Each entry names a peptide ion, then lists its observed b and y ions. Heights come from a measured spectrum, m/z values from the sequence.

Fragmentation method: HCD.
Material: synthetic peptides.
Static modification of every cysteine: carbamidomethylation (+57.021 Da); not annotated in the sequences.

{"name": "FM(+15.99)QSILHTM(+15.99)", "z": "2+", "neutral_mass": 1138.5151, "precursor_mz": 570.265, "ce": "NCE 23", "mz_array": [166.053, 267.101, 295.111, 404.160, 423.170, 487.742, 496.731, 510.202, 517.244, 630.328, 717.360, 845.419, 873.429, 974.476, 992.454], "intensity_array": [761, 95, 523, 143, 143, 95, 333, 48, 238, 95, 428, 999, 95, 48, 48], "annotation": ["y1+", "y2+", "b2+", "y3+", "b3+", "b8++", "y8++", "b4+", "y4+", "y5+", "y6+", "y7+", "b7+", "b8+", "y8+"]}

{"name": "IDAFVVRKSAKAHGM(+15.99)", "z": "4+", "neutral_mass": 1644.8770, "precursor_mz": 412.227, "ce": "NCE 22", "mz_array": [166.053, 223.075, 229.118, 449.584, 473.263, 511.605, 550.803, 600.338, 673.872], "intensity_array": [20, 10, 60, 90, 360, 999, 50, 90, 70], "annotation": ["y1+", "y2+", "b2+", "y12+++", "y13+++", "y14+++", "y10++", "y11++", "y12++"]}

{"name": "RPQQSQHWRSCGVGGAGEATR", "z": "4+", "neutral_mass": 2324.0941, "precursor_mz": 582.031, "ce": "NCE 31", "mz_array": [175.119, 254.161, 267.138, 276.167, 302.656, 331.167, 347.204, 359.678, 382.220, 402.208, 431.718, 476.246, 484.562, 503.569, 510.278, 533.268, 536.592, 555.599, 574.606, 597.310, 598.285, 602.808, 604.305, 617.292, 639.304, 646.324, 660.306, 661.326, 718.348, 723.672, 725.369, 726.339, 732.344, 754.850, 800.874, 804.384, 817.416, 832.895, 861.406, 864.903, 896.924, 908.419, 925.435, 989.956], "intensity_array": [140, 40, 50, 90, 100, 30, 380, 70, 30, 30, 80, 190, 60, 410, 60, 999, 200, 380, 420, 80, 120, 30, 230, 60, 60, 30, 70, 260, 899, 30, 200, 60, 330, 829, 310, 420, 40, 180, 539, 30, 80, 40, 110, 50], "annotation": ["y1+", "b2+", "y5++", "y2+", "y6++", "y7++", "y3+", "y8++", "b3+", "b9+++", "b7++", "y4+", "b11+++", "b12+++", "b4+", "y5+", "b13+++", "b14+++", "b15+++", "b5+", "b16+++", "b9++", "y6+", "b17+++", "y13++", "b10++", "b18+++", "y7+", "y8+", "y20+++", "b6+", "b11++", "y14++", "b12++", "y15++", "b13++", "y9+", "b14++", "b15++", "y16++", "b16++", "y17++", "b17++", "b18++"]}

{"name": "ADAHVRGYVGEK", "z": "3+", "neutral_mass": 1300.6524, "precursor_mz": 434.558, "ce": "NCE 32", "mz_array": [147.113, 187.071, 258.108, 276.155, 325.672, 333.177, 354.183, 395.167, 404.719, 432.245, 435.714, 454.253, 485.249, 513.759, 522.783, 558.301, 578.281, 595.309, 615.815, 650.337, 652.330, 707.358, 808.431, 907.500, 969.490, 1026.512, 1044.558], "intensity_array": [999, 859, 50, 130, 70, 529, 80, 120, 200, 160, 360, 789, 250, 220, 859, 999, 70, 20, 869, 10, 70, 30, 50, 90, 130, 70, 10], "annotation": ["y1+", "b2+", "b3+", "y2+", "b6++", "y3+", "b7++", "b4+", "y7++", "y4+", "b8++", "y8++", "b9++", "b10++", "y9++", "y10++", "b11++", "y5+", "y11++", "b6+", "y6+", "b7+", "y7+", "y8+", "b9+", "b10+", "y9+"]}

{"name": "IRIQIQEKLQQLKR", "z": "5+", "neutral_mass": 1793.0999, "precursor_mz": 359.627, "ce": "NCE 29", "mz_array": [135.600, 175.119, 208.653, 256.171, 270.192, 272.682, 303.214, 305.203, 336.711, 337.210, 348.217, 383.277, 390.903, 393.253, 416.298, 428.598, 457.301, 460.277, 497.972, 505.311, 511.335, 521.822, 544.357, 585.851, 624.419, 642.393, 672.415, 785.499, 913.594, 1042.637], "intensity_array": [57, 571, 43, 43, 999, 14, 328, 29, 86, 29, 14, 185, 57, 314, 357, 143, 414, 86, 14, 29, 457, 485, 342, 243, 29, 86, 271, 214, 43, 14], "annotation": ["b2++", "y1+", "y3++", "b4++", "b2+", "y4++", "y2+", "y7+++", "y5++", "b8+++", "y8+++", "b3+", "y9+++", "y6++", "y3+", "y10+++", "y7++", "b11+++", "b12+++", "b8++", "b4+", "y8++", "y4+", "y9++", "b5+", "y10++", "y5+", "y6+", "y7+", "y8+"]}

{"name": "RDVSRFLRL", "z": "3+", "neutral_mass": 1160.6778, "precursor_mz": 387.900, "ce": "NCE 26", "mz_array": [272.135, 307.672, 371.204, 381.206, 401.287, 437.748, 445.782, 458.236, 503.296, 548.355], "intensity_array": [624, 375, 250, 125, 250, 250, 999, 125, 375, 500], "annotation": ["b2+", "b5++", "b3+", "b6++", "y3+", "b7++", "y7++", "b4+", "y8++", "y4+"]}

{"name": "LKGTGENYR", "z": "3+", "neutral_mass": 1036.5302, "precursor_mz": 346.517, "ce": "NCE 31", "mz_array": [175.119, 229.142, 242.186, 299.208, 338.182, 452.225, 457.277, 462.730, 581.268, 586.320, 638.289, 739.337, 796.358], "intensity_array": [729, 40, 40, 40, 749, 999, 100, 140, 100, 70, 140, 50, 180], "annotation": ["y1+", "b5++", "b2+", "b3+", "y2+", "y3+", "b5+", "y8++", "y4+", "b6+", "y5+", "y6+", "y7+"]}

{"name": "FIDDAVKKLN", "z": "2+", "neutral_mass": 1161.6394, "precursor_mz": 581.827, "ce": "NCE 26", "mz_array": [133.061, 246.145, 261.160, 374.240, 376.187, 451.751, 491.214, 502.335, 508.293, 515.800, 601.403, 672.440, 787.467, 902.494, 917.509], "intensity_array": [222, 83, 361, 111, 83, 333, 83, 111, 194, 305, 111, 83, 166, 999, 166], "annotation": ["y1+", "y2+", "b2+", "y3+", "b3+", "y8++", "b4+", "y4+", "y9++", "b9++", "y5+", "y6+", "y7+", "y8+", "b8+"]}

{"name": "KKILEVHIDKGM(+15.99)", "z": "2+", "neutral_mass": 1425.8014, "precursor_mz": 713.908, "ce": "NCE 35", "mz_array": [166.053, 223.075, 257.197, 351.170, 358.673, 370.281, 408.208, 424.771, 466.197, 481.313, 483.365, 529.271, 538.827, 579.281, 585.813, 602.874, 612.408, 631.385, 649.860, 711.476, 716.340, 815.408, 848.535, 944.451, 961.619, 1057.535, 1076.646, 1170.619], "intensity_array": [793, 382, 881, 734, 88, 823, 29, 59, 793, 59, 323, 147, 206, 529, 235, 294, 264, 176, 323, 411, 999, 470, 294, 264, 235, 441, 235, 323], "annotation": ["y1+", "y2+", "b2+", "y3+", "y6++", "b3+", "y7++", "b7++", "y4+", "b8++", "b4+", "y9++", "b9++", "y5+", "y10++", "b10++", "b5+", "b11++", "y11++", "b6+", "y6+", "y7+", "b7+", "y8+", "b8+", "y9+", "b9+", "y10+"]}

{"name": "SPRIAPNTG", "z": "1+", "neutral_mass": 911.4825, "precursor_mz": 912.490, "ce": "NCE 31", "mz_array": [341.193, 388.183, 454.277, 459.220, 525.314, 728.405, 736.410], "intensity_array": [480, 999, 230, 440, 350, 420, 180], "annotation": ["b3+", "y4+", "b4+", "y5+", "b5+", "y7+", "b7+"]}

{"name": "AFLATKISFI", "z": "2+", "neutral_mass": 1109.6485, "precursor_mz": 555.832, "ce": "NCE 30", "mz_array": [132.102, 219.113, 279.170, 332.197, 366.202, 403.234, 446.779, 479.286, 504.282, 607.381, 632.377, 708.429, 745.461, 779.466, 832.493, 892.550, 979.561], "intensity_array": [270, 999, 150, 360, 20, 70, 40, 30, 40, 120, 20, 460, 70, 629, 100, 450, 50], "annotation": ["y1+", "b2+", "y2+", "b3+", "y3+", "b4+", "y8++", "y4+", "b5+", "y5+", "b6+", "y6+", "b7+", "y7+", "b8+", "y8+", "b9+"]}